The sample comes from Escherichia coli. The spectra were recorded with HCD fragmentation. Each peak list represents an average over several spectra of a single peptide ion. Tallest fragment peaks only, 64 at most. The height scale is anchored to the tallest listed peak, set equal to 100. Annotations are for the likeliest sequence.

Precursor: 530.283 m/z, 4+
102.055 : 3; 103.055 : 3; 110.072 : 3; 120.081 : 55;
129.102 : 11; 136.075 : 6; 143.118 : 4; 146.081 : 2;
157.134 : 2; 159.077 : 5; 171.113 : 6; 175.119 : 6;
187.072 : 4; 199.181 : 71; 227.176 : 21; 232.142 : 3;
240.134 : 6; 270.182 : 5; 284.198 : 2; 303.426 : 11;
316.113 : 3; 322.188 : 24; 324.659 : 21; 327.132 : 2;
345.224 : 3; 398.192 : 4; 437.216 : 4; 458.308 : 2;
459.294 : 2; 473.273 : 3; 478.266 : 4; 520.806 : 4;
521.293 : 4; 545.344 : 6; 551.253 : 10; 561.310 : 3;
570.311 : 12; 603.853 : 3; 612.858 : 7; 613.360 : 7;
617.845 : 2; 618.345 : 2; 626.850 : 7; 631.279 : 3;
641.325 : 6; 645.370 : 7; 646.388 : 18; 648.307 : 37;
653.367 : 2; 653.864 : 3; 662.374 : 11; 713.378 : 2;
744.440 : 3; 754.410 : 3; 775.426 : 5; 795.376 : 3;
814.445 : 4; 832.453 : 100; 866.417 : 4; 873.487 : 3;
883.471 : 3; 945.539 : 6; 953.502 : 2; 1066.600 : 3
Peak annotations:
175.119  y1 +R
322.188  y2 +F
437.216  y3 +D
551.253  y4 +N
648.307  y5 +P
324.659  y5 2+
795.376  y6 +F
398.192  y6 2+
866.417  y7 +A
570.311  b10 2+
626.850  b11 2+ +I
662.374  b12 2+ +A
561.310  b15 3+ +FPN
631.279  y5-NH3
240.134  b2-H2O
617.845  b11-H2O 2+
618.345  b11-NH3 2+
653.367  b12-H2O 2+
653.864  b12-NH3 2+
775.426  b14-H2O 2+
832.453  b15-H2O 2+
102.055  a1
143.118  GI-CO internal
171.113  GI internal
327.132  PND internal
120.081  F immonium
Best match: EKLANLREQGIAFPNDFR
Estimated probability: 0.90
Molecular formula: C94H148N28O28
Explained intensity: 57%
Species: Escherichia coli